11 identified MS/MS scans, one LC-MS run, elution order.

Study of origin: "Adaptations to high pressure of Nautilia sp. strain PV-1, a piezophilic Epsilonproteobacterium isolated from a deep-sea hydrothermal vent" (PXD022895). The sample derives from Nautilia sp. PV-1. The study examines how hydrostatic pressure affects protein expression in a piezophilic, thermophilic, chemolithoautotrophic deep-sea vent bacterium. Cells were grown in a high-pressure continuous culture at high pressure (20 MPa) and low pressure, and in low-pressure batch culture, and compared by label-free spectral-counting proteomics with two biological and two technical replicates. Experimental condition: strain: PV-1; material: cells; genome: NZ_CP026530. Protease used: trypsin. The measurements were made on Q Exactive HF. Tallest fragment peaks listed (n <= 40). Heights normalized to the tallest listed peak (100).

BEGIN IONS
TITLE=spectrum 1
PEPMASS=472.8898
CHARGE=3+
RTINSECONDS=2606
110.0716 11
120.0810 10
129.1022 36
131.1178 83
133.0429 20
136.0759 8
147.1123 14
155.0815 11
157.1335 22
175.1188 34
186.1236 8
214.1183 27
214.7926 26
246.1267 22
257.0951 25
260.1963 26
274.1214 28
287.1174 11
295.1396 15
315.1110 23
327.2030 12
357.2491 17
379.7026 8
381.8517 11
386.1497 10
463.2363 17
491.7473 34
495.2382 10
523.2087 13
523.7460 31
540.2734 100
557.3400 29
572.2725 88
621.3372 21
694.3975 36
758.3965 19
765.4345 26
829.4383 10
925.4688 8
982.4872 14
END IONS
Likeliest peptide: LC[+57.0215]PGC[+57.0215]AHSM[+15.9949]IVR
Conf.: 0.99
Elemental formula: C57H97N19O17S3
Calculated monoisotopic mass: 1415.6472 Da
Matched intensity: 64%
Protein: PorB subunit of pyruvate:flavodoxin oxidoreductase (NAMH_0243, B9L7Q9)
Ion assignments:
110.0716,imm(H)
133.0429,imm(C(cam))
175.1188,y1
246.1267,a2
274.1214,b2
315.1110,int(C[+57.0215]PG)
379.7026,y6++
381.8517,y10+++
386.1497,int(PGC[+57.0215]A)
463.2363,y8-CH4SO++
491.7473,y9-CH4SO++
495.2382,y8++
523.2087,int(PGC[+57.0215]AH)
523.7460,y9++
540.2734,y10-CH4SO++
557.3400,y5-CH4SO
572.2725,y10++
621.3372,y5
694.3975,y6-CH4SO
758.3965,y6
765.4345,y7-CH4SO
829.4383,y7
925.4688,y8-CH4SO
982.4872,y9-CH4SO

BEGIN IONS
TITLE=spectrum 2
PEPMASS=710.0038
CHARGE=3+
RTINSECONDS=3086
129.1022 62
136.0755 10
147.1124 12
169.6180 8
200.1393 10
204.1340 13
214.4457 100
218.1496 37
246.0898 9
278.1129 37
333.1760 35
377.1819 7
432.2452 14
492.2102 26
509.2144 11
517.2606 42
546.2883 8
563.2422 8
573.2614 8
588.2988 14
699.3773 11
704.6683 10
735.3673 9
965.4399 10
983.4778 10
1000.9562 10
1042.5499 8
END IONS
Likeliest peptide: KAEEYGSHDKTFFAPTDGK
Conf.: 0.90
Elemental formula: C95H138N24O32
Calculated monoisotopic mass: 2126.9909 Da
Matched intensity: 37%
Protein: Isocitrate dehydrogenase [NADP] (NAMH_1235, B9L5J0)
Ion assignments:
129.1022,y1-H2O
136.0755,imm(Y)
147.1124,y1
200.1393,b2
204.1340,y2
509.2144,b9++
517.2606,y5
573.2614,b10++
588.2988,y6
735.3673,y7
983.4778,y9

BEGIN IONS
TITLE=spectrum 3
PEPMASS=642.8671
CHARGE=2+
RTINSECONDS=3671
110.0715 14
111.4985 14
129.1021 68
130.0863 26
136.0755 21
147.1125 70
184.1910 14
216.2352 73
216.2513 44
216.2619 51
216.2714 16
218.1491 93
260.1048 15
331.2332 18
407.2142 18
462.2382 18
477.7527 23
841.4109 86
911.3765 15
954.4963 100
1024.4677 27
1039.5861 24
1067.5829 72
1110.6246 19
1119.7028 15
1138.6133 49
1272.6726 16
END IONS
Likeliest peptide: NSDGRPTLIIAK
Conf.: 0.90
Elemental formula: C55H97N17O18
Calculated monoisotopic mass: 1283.7197 Da
Matched intensity: 63%
Protein: Transketolase (tkt, B9L6S7)
Ion assignments:
129.1021,y1-H2O
130.0863,y1-NH3
147.1125,y1
218.1491,y2
331.2332,y3
477.7527,b9++
841.4109,b8
954.4963,b9
1039.5861,a10
1067.5829,b10
1110.6246,a11
1138.6133,b11

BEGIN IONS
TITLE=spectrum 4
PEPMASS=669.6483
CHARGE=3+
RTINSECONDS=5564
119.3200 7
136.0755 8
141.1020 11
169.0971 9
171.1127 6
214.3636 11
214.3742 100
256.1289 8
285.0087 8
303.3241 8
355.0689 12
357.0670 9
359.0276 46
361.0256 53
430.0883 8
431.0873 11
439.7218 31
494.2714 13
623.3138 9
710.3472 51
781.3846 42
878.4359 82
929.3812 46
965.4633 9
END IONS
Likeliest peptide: VPGETNTDDLSPASEAFTR
Conf.: 0.90
Elemental formula: C84H131N23O34
Calculated monoisotopic mass: 2005.9229 Da
Matched intensity: 52%
Protein: Aconitate hydratase B (acnB, B9L6J0)
Ion assignments:
141.1020,int(PA-CO)
169.0971,int(PA)
256.1289,int(SPA)
439.7218,y8++
494.2714,y4
623.3138,y5
710.3472,y6
781.3846,y7
878.4359,y8
929.3812,b9
965.4633,y9

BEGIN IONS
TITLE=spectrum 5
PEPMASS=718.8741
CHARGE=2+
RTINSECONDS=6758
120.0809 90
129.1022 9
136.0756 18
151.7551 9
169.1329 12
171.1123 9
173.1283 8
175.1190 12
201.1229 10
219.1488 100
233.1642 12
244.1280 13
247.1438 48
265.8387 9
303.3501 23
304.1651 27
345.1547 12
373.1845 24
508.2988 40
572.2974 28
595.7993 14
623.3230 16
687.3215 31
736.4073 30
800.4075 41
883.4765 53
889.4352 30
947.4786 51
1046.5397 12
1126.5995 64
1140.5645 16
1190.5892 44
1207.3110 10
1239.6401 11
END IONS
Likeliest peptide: FVGSVFLDHM[+15.9949]LR
Conf.: 0.99
Elemental formula: C66H101N17O17S
Calculated monoisotopic mass: 1435.7282 Da
Matched intensity: 79%
Protein: ATP-citrate synthase (ATP-citrate (Pro-S-)-lyase) (NAMH_0714, B9L917)
Ion assignments:
120.0809,imm(F)
175.1190,y1
219.1488,a2
244.1280,int(VGS)
247.1438,b2
304.1651,b3
373.1845,b4-H2O
508.2988,y4-CH4SO
572.2974,y4
595.7993,y10++
623.3230,y5-CH4SO
687.3215,y5
736.4073,y6-CH4SO
800.4075,y6
883.4765,y7-CH4SO
947.4786,y7
1046.5397,y8
1126.5995,y10-CH4SO
1190.5892,y10

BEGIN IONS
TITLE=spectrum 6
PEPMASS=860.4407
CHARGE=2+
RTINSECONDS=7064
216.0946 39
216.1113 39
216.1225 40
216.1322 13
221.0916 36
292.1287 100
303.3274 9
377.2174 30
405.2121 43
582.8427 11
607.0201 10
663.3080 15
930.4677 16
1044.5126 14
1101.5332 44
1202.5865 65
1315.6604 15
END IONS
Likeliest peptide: GYAIITGGGPGIMEAANK
Conf.: 0.90
Elemental formula: C75H122N20O24S
Calculated monoisotopic mass: 1718.8662 Da
Matched intensity: 70%
Protein: Cytokinin riboside 5'-monophosphate phosphoribohydrolase (NAMH_1643, B9L6N5)
Ion assignments:
221.0916,b2
292.1287,b3
377.2174,a4
405.2121,b4
663.3080,y6
930.4677,y9
1044.5126,y11
1101.5332,y12
1202.5865,y13
1315.6604,y14

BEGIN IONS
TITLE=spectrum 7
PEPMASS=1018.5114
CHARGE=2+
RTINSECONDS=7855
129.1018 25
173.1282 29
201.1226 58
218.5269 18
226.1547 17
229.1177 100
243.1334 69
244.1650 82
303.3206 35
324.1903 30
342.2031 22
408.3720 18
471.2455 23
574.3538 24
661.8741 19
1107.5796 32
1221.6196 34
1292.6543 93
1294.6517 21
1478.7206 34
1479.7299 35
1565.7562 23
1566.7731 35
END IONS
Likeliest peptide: EVLESWANAEWFTTKPK
Conf.: 0.99
Elemental formula: C95H138N22O28
Calculated monoisotopic mass: 2035.0051 Da
Matched intensity: 84%
Protein: Aconitate hydratase B (acnB, B9L6J0)
Ion assignments:
129.1018,y1-H2O
201.1226,a2
226.1547,y2-H2O
229.1177,b2
243.1334,int(LE)
244.1650,y2
324.1903,b3-H2O
342.2031,b3
471.2455,b4
574.3538,y5
1107.5796,y9
1221.6196,y10
1292.6543,y11
1478.7206,y12
1479.7299,y12 isotope
1565.7562,y13
1566.7731,y13 isotope

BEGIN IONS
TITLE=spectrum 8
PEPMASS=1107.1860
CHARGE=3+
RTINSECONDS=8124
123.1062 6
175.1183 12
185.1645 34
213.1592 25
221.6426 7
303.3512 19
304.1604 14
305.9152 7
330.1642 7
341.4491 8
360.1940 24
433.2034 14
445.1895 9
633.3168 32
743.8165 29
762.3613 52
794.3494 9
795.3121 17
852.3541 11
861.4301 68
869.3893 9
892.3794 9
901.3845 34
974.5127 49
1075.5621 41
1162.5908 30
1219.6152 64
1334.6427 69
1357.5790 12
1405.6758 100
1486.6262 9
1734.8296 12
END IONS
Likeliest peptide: VIM[+15.9949]QDC[+57.0215]GTHEGIEVTDIADGSTLVESLEER
Conf.: 0.99
Elemental formula: C136H223N37O55S2
Calculated monoisotopic mass: 3318.5232 Da
Matched intensity: 89%
Protein: DNA-directed RNA polymerase subunit beta' (rpoC, B9L7J7)
Ion assignments:
175.1183,y1
185.1645,a2
213.1592,b2
304.1604,y2
330.1642,int(EVT)
360.1940,b3
433.2034,y3
445.1895,int(EVTD)
633.3168,y5
743.8165,b13++
762.3613,y6
861.4301,y7
892.3794,b16-H2O++
901.3845,b16++
974.5127,y8
1075.5621,y9
1162.5908,y10
1219.6152,y11
1334.6427,y12
1357.5790,b12
1405.6758,y13
1486.6262,b13
1734.8296,y16

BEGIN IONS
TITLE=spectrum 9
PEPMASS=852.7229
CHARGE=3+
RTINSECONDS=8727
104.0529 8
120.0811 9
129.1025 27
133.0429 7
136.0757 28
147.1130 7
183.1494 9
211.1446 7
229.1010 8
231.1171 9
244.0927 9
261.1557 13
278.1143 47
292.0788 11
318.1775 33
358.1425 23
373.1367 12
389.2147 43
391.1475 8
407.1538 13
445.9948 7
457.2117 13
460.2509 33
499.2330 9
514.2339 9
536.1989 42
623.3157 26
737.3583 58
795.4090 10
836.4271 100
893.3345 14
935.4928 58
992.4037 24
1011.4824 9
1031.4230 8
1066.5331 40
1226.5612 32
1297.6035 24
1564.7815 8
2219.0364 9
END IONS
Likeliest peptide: YNEEPMEVGPLAC[+57.0215]MVVNYAAGNK
Conf.: 0.99
Elemental formula: C110H170N28O36S3
Calculated monoisotopic mass: 2555.1495 Da
Matched intensity: 93%
Protein: Quinone-reactive Ni/Fe-hydrogenase large chain (NAMH_0575, B9L8N3)
Ion assignments:
104.0529,imm(M)
129.1025,y1-H2O
133.0429,imm(C(cam))
136.0757,imm(Y)
147.1130,y1
183.1494,int(PL-CO)
211.1446,int(PL)
229.1010,int(PM)
231.1171,int(MV)
244.0927,int(NE)
261.1557,y2
278.1143,b2
292.0788,int(C[+57.0215]M)
318.1775,y3
358.1425,int(EPM)
373.1367,int(NEE)
389.2147,y4
391.1475,int(C[+57.0215]MV)
407.1538,b3
457.2117,int(PMEV)
460.2509,y5
514.2339,int(PMEVG)
536.1989,b4
623.3157,y6
737.3583,y7
836.4271,y8
893.3345,b7
935.4928,y9
992.4037,b8
1031.4230,b9-H2O
1066.5331,y10
1226.5612,y11
1297.6035,y12

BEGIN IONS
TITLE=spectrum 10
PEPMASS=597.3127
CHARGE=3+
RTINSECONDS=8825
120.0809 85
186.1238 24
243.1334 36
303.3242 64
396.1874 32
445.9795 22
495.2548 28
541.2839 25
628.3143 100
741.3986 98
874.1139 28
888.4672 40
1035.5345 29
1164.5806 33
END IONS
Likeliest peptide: EGLNVLEFFISTHGAR
Conf.: 0.90
Elemental formula: C81H124N22O24
Calculated monoisotopic mass: 1788.9159 Da
Matched intensity: 79%
Protein: DNA-directed RNA polymerase subunit beta' (rpoC, B9L7J7)
Ion assignments:
120.0809,imm(F)
243.1334,int(LE)
396.1874,b4-H2O
495.2548,b5-H2O
541.2839,y5
628.3143,y6
741.3986,y7
888.4672,y8
1035.5345,y9
1164.5806,y10

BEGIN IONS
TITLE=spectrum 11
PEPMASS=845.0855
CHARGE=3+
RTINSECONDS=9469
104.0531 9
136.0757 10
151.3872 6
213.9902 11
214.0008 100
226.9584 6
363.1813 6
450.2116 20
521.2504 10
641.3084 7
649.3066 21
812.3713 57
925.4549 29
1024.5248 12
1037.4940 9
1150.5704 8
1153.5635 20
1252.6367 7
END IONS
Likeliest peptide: VATATSSQGYALMVEVLYQASGMR
Conf.: 0.90
Elemental formula: C109H177N29O36S2
Calculated monoisotopic mass: 2532.2352 Da
Matched intensity: 63%
Protein: Pyruvate synthase subunit PorA (NAMH_0242, B9L7Q8)
Ion assignments:
104.0531,imm(M)
136.0757,imm(Y)
363.1813,y3
450.2116,y4
521.2504,y5
649.3066,y6
812.3713,y7
925.4549,y8
1024.5248,y9
1037.4940,b11
1150.5704,b12
1153.5635,y10
1252.6367,y11